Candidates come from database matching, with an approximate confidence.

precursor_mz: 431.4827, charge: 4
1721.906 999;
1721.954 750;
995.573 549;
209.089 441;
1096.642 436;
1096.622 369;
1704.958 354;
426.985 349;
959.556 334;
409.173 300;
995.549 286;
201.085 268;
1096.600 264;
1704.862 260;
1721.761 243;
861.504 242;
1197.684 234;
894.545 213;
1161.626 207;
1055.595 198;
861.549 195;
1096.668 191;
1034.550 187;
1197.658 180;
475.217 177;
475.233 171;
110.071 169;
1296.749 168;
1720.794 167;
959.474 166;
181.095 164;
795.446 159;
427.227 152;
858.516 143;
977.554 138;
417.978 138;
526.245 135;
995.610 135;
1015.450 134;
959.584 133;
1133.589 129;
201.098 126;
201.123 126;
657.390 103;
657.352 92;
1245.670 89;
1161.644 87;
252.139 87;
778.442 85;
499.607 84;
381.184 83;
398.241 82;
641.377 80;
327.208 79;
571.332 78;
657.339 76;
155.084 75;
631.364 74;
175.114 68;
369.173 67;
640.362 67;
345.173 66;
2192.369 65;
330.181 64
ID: EPAEVTTTVLVRRDH - 90%
Molecular formula: C73H123N23O25 | From protein: Intercellular adhesion molecule 1 (ICAM1, P05362) | Location: 165-179 | Species: Homo sapiens
Peak labels: {"795.446": "y6", "995.573": "y8", "1096.622": "y9", "1197.658": "y10", "1296.749": "y11", "499.607": "y13+++", "526.245": "b5", "778.442": "y6-NH3", "977.554": "y8-H2O", "640.362": "y11-NH3++", "209.089": "b2-H2O", "409.173": "b4-H2O", "426.985": "precursor-H2O++++", "427.227": "precursor-NH3++++", "110.071": "imm. H"}

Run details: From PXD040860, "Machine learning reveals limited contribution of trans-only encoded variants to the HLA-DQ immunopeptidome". Source organism: Homo sapiens. Sample details: run type: fraction series; strain: IHW09052; material: HLA-homozygous B lymphoblastoid cells; medium: RPMI with 15% fetal bovine serum and sodium pyruvate; extract: HLA-DQ-bound peptides (SPVL3 antibody affinity eluate); fraction: RP-HPLC fraction 19. No protease step here; the peptides were measured undigested. MS/MS acquired on TripleTOF 5600.